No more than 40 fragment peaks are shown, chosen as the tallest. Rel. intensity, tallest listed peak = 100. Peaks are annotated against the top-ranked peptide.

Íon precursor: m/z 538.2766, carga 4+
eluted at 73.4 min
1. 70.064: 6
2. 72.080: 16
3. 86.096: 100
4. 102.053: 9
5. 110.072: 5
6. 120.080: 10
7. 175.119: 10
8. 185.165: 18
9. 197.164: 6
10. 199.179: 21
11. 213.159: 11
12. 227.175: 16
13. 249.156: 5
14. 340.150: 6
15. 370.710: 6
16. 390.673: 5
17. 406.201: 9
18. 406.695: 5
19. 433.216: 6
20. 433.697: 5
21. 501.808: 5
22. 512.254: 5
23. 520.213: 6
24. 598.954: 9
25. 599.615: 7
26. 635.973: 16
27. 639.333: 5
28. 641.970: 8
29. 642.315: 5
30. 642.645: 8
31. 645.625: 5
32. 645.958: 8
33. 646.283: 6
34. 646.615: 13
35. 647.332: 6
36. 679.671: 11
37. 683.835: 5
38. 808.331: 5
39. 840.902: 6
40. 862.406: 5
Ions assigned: 175.119 (y1 +R); 406.201 (y6++); 862.406 (y14++); 598.954 (y15+++ +A); 641.970 (y16+++ +E); 679.671 (y17+++ +L); 227.175 (b2 +LL); 199.179 (a2); 70.064 (immonium P); 72.080 (immonium V); 86.096 (immonium L/I); 110.072 (immonium H)
Proposed peptide: LLEAGHDVYLIDWHEPSR
Chance of being right: 90%
PTMs: none; Explained intensity: 52%; Protein's organism: Haloferax mediterranei; Order not shown by the fragments: G5-D12, W13-S17

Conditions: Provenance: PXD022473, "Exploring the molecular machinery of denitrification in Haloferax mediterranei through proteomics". The sample originates from Haloferax mediterranei ATCC 33500. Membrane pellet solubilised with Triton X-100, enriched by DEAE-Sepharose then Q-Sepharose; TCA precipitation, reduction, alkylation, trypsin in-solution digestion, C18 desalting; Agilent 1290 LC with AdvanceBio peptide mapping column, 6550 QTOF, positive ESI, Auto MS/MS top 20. The sample: strain: R-4 (ATCC 33500); material: membrane fraction (detergent micelles); genotype: wild type; treatment: anaerobic with 50 mM nitrate (denitrifying); time: 6 days anaerobic incubation; medium: 20% salt water with 0.5% yeast extract; extract: Triton X-100 solubilised membrane proteins; method: reversed-phase peptide LC, positive ESI QTOF, Auto MS/MS. Proteins were subjected to digestion with trypsin. MS2 fragmentation method: CID.